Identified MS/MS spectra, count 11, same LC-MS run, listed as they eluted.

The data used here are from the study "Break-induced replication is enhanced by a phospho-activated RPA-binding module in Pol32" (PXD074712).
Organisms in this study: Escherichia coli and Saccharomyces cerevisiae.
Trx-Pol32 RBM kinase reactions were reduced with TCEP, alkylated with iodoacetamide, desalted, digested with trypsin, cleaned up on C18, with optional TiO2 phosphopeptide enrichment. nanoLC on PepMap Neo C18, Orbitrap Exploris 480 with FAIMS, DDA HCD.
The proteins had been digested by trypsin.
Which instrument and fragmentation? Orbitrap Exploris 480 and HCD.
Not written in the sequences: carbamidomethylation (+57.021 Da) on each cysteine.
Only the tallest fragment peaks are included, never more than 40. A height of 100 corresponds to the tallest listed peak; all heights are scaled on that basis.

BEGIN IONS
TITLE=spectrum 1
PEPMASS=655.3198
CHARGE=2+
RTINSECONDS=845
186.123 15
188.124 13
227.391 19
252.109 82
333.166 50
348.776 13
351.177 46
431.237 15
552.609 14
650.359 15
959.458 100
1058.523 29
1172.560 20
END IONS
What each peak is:
* 252.109 = b2
* 333.166 = b3-H2O
* 351.177 = b3
* 431.237 = y3
* 959.458 = y9
* 1058.523 = y10
* 1172.560 = y11
Ranking:
1) HNVPAGSESHFK	fairly confident, 90%
Stretches of unproven order: P4-S9, H10-K12

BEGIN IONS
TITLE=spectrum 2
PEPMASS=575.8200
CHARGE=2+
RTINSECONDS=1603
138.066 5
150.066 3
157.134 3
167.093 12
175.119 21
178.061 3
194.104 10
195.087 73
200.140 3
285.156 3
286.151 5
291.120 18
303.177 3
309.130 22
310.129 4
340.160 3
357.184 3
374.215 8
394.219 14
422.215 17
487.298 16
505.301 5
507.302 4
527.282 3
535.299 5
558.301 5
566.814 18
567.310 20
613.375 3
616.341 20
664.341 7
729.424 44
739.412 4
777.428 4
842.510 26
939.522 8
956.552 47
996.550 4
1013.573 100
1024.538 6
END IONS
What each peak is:
* 167.093 = a2
* 175.119 = y1
* 195.087 = b2
* 285.156 = GNI internal
* 286.151 = y2-NH3
* 291.120 = b3-H2O
* 303.177 = y2
* 309.130 = b3
* 357.184 = y3-NH3
* 374.215 = y3
* 394.219 = a4
* 422.215 = b4
* 487.298 = y4
* 507.302 = a5
* 535.299 = b5
* 566.814 = p-H2O++
* 567.310 = p-NH3++
* 616.341 = y5
* 664.341 = b6
* 729.424 = y6
* 777.428 = b7
* 842.510 = y7
* 939.522 = y8-NH3
* 956.552 = y8
* 996.550 = y9-NH3
* 1013.573 = y9
Ranking:
1) HGNILEIAQR	confident, 99%
Stretches of unproven order: none

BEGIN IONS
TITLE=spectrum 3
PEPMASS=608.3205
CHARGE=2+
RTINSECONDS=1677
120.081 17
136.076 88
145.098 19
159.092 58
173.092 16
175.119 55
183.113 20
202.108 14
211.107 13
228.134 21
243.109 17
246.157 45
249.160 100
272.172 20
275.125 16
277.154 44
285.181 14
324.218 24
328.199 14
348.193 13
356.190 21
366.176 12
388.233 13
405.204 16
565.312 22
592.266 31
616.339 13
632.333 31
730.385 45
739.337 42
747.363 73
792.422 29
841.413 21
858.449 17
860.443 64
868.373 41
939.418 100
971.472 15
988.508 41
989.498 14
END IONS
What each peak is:
* 175.119 = y1
* 211.107 = b2-NH3
* 228.134 = b2
* 328.199 = a3
* 356.190 = b3
* 405.204 = y3
* 632.333 = y5
* 747.363 = y6
* 860.443 = y7
* 971.472 = y8-NH3
* 988.508 = y8
Ranking:
1) LNQLDNLTER	confident, 99%
Stretches of unproven order: L1-N2, N6-L7, T8-E9

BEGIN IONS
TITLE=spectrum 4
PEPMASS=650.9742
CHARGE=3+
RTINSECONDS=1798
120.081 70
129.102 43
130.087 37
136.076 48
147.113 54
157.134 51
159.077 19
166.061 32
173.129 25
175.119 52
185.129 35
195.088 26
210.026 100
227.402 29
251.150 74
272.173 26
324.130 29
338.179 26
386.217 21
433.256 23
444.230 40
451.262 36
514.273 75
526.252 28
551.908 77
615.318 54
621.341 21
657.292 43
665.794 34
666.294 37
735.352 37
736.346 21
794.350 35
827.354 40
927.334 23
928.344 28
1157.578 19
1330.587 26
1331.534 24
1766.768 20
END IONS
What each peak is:
* 120.081 = immonium F
* 129.102 = y1-H2O
* 130.087 = y1-NH3
* 136.076 = immonium Y
* 147.113 = y1
* 157.134 = a2
* 185.129 = b2
* 324.130 = HGE internal
* 526.252 = y4
* 551.908 = y13+++
* 621.341 = b6
* 657.292 = y5
* 665.794 = y10++
* 666.294 = y10++ isotope
* 794.350 = y6
* 827.354 = y13++
* 1330.587 = y10
Ranking:
1) AIIHGEPEFYHMYSEK	fairly confident, 90%
Stretches of unproven order: A1-I2, H4-E6, P7-Y10, Y13-E15

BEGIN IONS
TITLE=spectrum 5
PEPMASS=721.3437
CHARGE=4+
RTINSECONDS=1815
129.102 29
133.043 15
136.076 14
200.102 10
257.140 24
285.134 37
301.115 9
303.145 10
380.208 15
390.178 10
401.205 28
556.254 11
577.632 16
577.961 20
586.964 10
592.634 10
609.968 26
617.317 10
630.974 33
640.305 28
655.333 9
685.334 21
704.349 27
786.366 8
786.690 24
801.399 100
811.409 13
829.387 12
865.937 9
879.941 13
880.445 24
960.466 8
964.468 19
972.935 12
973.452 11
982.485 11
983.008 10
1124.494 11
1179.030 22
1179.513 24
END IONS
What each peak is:
* 133.043 = immonium C(cam)
* 136.076 = immonium Y
* 200.102 = QA internal
* 257.140 = a2
* 285.134 = b2
* 380.208 = b3-H2O
* 401.205 = y7++
* 556.254 = PSGWQ internal
* 586.964 = b14+++
* 617.317 = y5
* 640.305 = b15+++
* 704.349 = y6
* 786.366 = y19+++
* 801.399 = y7
* 811.409 = b13++
* 879.941 = b14++
* 880.445 = b14++ isotope
* 964.468 = y8
* 972.935 = y16++
* 1124.494 = y9
* 1179.030 = y19++
Ranking:
1) HFLKPWEPVRDESHCYPSGWQAR	fairly confident, 90%
Stretches of unproven order: H1-F2, L3-K4, P5-E7, P8-S13, G19-R23

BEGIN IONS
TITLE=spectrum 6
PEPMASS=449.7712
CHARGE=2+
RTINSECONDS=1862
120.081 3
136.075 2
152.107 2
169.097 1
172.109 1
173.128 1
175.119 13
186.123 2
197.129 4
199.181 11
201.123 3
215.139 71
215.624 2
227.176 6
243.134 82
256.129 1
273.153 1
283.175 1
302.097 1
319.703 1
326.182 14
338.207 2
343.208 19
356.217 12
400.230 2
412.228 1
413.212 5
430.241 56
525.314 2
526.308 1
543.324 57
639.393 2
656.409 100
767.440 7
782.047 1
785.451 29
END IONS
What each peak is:
* 169.097 = PA internal
* 173.128 = LS-CO internal
* 175.119 = y1
* 199.181 = LL-CO internal
* 201.123 = LS internal
* 215.139 = a2
* 215.624 = y4++
* 227.176 = LL internal
* 243.134 = b2
* 256.129 = SPA internal
* 319.703 = y6-H2O++
* 326.182 = y3-NH3
* 338.207 = b3-H2O
* 343.208 = y3
* 356.217 = b3
* 412.228 = y4-H2O
* 413.212 = y4-NH3
* 430.241 = y4
* 525.314 = y5-H2O
* 543.324 = y5
* 656.409 = y6
* 767.440 = y7-H2O
* 785.451 = y7
Ranking:
1) LELLSPAR	confident, 99%
Stretches of unproven order: P6-A7

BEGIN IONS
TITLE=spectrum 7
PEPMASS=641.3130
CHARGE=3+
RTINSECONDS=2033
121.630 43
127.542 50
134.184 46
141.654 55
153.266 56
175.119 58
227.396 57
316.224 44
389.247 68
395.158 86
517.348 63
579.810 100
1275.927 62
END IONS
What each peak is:
* 175.119 = y1
* 389.247 = y3
* 395.158 = b4
* 517.348 = y4
Ranking:
1) [Gln->pyro-Glu]-QPDAMTHPDGMQIKITR	fairly confident, 90%
Stretches of unproven order: Q1-A4, M5-I13, I15-T16

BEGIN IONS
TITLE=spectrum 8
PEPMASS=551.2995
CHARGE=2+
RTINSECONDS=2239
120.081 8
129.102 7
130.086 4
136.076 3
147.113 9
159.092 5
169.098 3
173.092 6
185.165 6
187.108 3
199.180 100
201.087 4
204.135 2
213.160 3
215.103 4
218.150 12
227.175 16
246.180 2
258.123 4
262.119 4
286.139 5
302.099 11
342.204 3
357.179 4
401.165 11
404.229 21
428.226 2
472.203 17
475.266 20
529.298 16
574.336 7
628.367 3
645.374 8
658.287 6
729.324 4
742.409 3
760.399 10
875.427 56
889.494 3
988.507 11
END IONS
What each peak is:
* 129.102 = y1-H2O
* 130.086 = y1-NH3
* 147.113 = y1
* 159.092 = immonium W
* 199.180 = a2
* 218.150 = y2
* 227.175 = b2
* 258.123 = AW internal
* 286.139 = DAV internal
* 302.099 = DDA internal
* 342.204 = b3
* 357.179 = DAVA internal
* 401.165 = DDAV internal
* 404.229 = y3
* 428.226 = AVAW internal
* 475.266 = y4
* 574.336 = y5
* 645.374 = y6
* 760.399 = y7
* 875.427 = y8
* 988.507 = y9
Ranking:
1) LIDDAVAWAK	confident, 99%
Stretches of unproven order: none

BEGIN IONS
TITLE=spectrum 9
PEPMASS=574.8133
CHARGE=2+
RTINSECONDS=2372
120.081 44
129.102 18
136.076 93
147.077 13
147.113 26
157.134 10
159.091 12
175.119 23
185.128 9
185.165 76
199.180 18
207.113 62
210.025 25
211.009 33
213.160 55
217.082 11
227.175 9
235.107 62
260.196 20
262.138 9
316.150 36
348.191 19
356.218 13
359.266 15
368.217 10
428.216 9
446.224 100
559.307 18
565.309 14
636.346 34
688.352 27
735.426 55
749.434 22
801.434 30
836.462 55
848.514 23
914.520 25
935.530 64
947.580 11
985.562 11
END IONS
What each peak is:
* 129.102 = y1-H2O
* 136.076 = immonium Y
* 147.113 = y1
* 157.134 = AL-CO internal
* 185.128 = AL internal
* 199.180 = LL-CO internal
* 207.113 = a2
* 227.175 = LL internal
* 235.107 = b2
* 262.138 = y2
* 348.191 = b3
* 356.218 = LLE internal
* 428.216 = y4-H2O
* 446.224 = y4
* 559.307 = y5
* 688.352 = y6
* 801.434 = y7
* 914.520 = y8
* 985.562 = y9
Ranking:
1) YALLEIPSDK	confident, 99%
Stretches of unproven order: P7-S8

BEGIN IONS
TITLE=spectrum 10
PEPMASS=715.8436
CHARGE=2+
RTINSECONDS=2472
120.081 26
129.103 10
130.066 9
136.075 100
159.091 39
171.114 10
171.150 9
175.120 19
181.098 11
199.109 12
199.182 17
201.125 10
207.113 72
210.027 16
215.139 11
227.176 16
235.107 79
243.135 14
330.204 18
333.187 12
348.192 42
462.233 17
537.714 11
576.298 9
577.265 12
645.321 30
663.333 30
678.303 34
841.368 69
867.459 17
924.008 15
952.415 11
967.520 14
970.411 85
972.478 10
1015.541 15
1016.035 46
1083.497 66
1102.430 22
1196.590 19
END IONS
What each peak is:
* 120.081 = immonium F
* 136.075 = immonium Y
* 175.120 = y1
* 199.182 = LL-CO internal
* 207.113 = a2
* 215.139 = LE-CO internal
* 227.176 = LL internal
* 235.107 = b2
* 243.135 = LE internal
* 333.187 = y3
* 348.192 = b3
* 462.233 = y4
* 577.265 = y5
* 678.303 = y6
* 841.368 = y7
* 970.411 = y8
* 1083.497 = y9
* 1196.590 = y10
Ranking:
1) SFLLEYTDETGR	confident, 99%
Stretches of unproven order: S1-F2, T10-G11

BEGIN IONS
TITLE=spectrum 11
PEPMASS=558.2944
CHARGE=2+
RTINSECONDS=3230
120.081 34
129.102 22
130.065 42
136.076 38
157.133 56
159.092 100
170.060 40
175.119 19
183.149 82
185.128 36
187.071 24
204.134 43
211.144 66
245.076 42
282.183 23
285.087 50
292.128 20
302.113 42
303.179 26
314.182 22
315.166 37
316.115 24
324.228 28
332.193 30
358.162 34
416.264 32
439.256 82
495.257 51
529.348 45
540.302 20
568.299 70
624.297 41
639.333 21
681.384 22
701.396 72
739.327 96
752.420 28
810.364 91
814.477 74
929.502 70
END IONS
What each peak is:
* 159.092 = immonium W
* 175.119 = y1
* 302.113 = b2
* 303.179 = y3
* 314.182 = y6-NH3++
* 416.264 = y4
* 529.348 = y5
* 701.396 = y7
* 814.477 = y8
* 929.502 = y9
Ranking:
1) WDLGDIIGAR	confident, 99%
Stretches of unproven order: G4-D5, G8-A9